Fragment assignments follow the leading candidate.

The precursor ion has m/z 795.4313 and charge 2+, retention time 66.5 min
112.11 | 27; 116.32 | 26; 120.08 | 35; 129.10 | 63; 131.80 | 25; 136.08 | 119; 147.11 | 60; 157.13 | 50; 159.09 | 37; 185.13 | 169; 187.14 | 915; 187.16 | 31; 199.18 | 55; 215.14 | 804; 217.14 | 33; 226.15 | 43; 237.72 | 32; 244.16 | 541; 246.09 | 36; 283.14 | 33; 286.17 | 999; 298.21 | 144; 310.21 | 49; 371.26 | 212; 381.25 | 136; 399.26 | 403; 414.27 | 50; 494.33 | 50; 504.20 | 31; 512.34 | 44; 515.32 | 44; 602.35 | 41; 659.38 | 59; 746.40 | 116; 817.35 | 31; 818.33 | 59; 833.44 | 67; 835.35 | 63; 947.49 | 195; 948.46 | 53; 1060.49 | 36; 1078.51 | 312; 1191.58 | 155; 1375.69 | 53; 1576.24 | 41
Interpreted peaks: {"y1": 147.11, "y2": 244.16, "y4": 414.27, "y5": 515.32, "y6": 602.35, "y7": 659.38, "y8": 746.40, "y9": 833.44, "y10": 947.49, "y11": 1078.51, "y12": 1191.58, "b2": 215.14, "b3": 286.17, "b4": 399.26, "b5": 512.34, "y1-H2O": 129.10, "y2-H2O": 226.15, "y11-H2O": 1060.49, "b4-H2O": 381.25, "b5-H2O": 494.33, "a2": 187.14, "a4": 371.26, "internal IA-CO": 157.13, "internal IA": 185.13, "internal MN": 246.09, "internal IAL": 298.21}
Best candidate: TIALIMNSSGSTGLPK
Posterior probability: 99%
Alternatives: none
Modified residues: none
Monoisotopic mass: 1588.8494 Da
Intensity explained: 87%
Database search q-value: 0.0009
Neutral mass: 1588.848 Da
Order taken from the database: T1-I2, G13-L14

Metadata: Cleaved with trypsin. Instrument: Q Exactive (fragmentation by HCD).